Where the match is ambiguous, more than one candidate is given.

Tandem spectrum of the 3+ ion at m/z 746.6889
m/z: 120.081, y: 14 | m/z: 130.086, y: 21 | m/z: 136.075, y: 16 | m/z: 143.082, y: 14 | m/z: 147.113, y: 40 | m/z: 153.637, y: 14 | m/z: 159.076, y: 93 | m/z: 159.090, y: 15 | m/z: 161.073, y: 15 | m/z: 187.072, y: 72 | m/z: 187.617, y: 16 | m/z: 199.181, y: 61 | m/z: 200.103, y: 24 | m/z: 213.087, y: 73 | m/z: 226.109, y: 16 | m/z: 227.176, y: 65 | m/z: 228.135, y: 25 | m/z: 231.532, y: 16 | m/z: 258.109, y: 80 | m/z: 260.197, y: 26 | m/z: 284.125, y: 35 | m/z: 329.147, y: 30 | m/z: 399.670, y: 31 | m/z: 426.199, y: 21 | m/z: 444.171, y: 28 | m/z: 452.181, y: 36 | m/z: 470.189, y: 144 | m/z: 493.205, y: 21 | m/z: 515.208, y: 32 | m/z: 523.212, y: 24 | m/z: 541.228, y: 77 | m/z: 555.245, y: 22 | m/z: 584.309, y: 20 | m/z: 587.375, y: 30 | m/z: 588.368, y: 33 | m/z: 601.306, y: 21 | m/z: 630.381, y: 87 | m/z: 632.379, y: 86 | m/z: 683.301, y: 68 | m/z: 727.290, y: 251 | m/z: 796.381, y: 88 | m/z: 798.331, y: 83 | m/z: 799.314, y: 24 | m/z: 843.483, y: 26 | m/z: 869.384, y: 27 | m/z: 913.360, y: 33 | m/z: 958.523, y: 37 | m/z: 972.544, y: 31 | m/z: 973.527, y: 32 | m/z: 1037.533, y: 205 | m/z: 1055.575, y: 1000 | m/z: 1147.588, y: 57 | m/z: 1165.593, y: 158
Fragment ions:
147.113 y1
260.197 y2
630.381 y5
958.523 y8
1055.575 y9
187.072 b2
284.125 b3
470.189 b5
541.228 b6
727.290 b8
798.331 b9
913.360 b10
130.086 y1-NH3
452.181 b5-H2O
523.212 b6-H2O
159.076 a2
143.082 AA internal
199.181 LI-CO internal
200.103 AQ internal
213.087 PD internal
227.176 LI internal
258.109 EQ internal
329.147 DNV internal
426.199 PDNV internal
555.245 PDNVE internal
683.301 PDNVEQ internal
Assignment: DAPDAADAADAAQPDNVEQLIK
Assignment confidence: confident, 99%
Molecular formula: C93H148N26O38 | Intensity explained: 70% | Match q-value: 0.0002 | From protein: Spectrin alpha chain isoform X1 (LOC113494614, A0A7E5VKL6) | Residues: 1436-1457

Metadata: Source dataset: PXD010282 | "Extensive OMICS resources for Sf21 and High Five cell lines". Species in the dataset: Spodoptera frugiperda and Trichoplusia ni. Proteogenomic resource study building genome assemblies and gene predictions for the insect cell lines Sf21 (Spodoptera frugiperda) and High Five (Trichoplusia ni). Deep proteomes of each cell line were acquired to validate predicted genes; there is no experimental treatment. The sample: strain: High Five; material: cells; extract: tryptic peptides, high pH reversed-phase prefractionated; method: MaxQuant Andromeda peak list, HCD FTMS. Digestion enzyme: trypsin. Fragments with a clear isotope pattern were recalculated as singly charged ions.